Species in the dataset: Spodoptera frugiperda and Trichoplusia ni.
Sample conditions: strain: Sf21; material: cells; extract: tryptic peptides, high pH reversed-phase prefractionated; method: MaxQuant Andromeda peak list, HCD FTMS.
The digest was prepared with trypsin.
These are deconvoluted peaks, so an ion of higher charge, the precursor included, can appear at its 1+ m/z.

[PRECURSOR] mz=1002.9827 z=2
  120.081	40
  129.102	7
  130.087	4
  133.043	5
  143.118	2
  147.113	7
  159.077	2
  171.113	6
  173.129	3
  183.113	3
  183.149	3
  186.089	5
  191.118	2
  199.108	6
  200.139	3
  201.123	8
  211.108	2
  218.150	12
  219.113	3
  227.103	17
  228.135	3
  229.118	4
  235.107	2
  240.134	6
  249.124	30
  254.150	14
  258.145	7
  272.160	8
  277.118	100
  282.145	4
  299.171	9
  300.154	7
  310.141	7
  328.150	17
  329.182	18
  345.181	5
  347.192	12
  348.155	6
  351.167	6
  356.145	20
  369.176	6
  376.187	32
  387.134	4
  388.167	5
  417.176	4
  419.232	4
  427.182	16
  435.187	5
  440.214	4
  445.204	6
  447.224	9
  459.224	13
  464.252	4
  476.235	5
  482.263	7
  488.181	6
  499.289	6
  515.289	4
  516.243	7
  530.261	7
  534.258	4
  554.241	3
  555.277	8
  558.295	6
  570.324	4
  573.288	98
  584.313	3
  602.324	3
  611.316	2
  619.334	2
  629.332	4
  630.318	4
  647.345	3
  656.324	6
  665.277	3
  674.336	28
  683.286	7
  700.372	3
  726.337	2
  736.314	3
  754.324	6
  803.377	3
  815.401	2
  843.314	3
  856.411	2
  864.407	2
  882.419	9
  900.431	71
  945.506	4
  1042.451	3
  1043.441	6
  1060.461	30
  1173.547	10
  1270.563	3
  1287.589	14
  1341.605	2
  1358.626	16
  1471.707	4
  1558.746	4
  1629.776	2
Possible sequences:
1) FEVASLANLC[Carbamidomethyl]PETPEEAK (firm)
Mods: carbamidomethylation on C10; Formula: C87H137N21O31S; Calculated mass: 2003.9510 Da; Precursor mass error: -0.1 ppm; Matched intensity: 85%; Backbone bonds with an ion: 16 of 17; From protein: DNA-directed RNA polymerase II subunit RPB4 (LOC118268732, A0A2H1UZV5); Residues: 91-108
Peak labels: 120.081 -> immonium F | 129.102 -> y1-H2O | 130.087 -> y1-NH3 | 133.043 -> immonium C(cam) | 143.118 -> int VA-CO | 147.113 -> y1 | 159.077 -> int AS | 171.113 -> int VA | 186.089 -> int AN | 199.108 -> int TP | 200.139 -> y2-H2O | 201.123 -> y2-NH3 | 211.108 -> int EV-H2O | 218.150 -> y2 | 227.103 -> int PE | 228.135 -> int NL | 229.118 -> int EV | 240.134 -> int VAS-H2O | 249.124 -> a2 | 254.150 -> int ASL-H2O | 258.145 -> int VAS | 272.160 -> int ASL | 277.118 -> b2 | 282.145 -> int EVA-H2O | 299.171 -> int LAN | 300.154 -> int EVA | 310.141 -> int PET-H2O | 328.150 -> int PET | 329.182 -> y3-H2O | 347.192 -> y3 | 356.145 -> int PEE | 376.187 -> b3 | 387.134 -> int C[Carbamidomethyl]PE | 388.167 -> int NLC[Carbamidomethyl] | 419.232 -> a4 | 427.182 -> int PEEA | 447.224 -> b4 | 476.235 -> y4 | 488.181 -> int C[Carbamidomethyl]PET | 516.243 -> b5-H2O | 534.258 -> b5 | 555.277 -> y5-H2O | 573.288 -> y5 | 629.332 -> b6-H2O | 647.345 -> b6 | 656.324 -> y6-H2O | 674.336 -> y6 | 683.286 -> int PETPEE | 700.372 -> b7-H2O | 803.377 -> y7 | 815.401 -> y15²⁺ | 856.411 -> y16-NH3²⁺ | 882.419 -> y8-H2O | 900.431 -> y8 | 945.506 -> b9 | 1042.451 -> y9-H2O | 1043.441 -> y9-NH3 | 1060.461 -> y9 | 1173.547 -> y10 | 1270.563 -> y11-NH3 | 1287.589 -> y11 | 1341.605 -> y12-NH3 | 1358.626 -> y12 | 1471.707 -> y13 | 1558.746 -> y14 | 1629.776 -> y15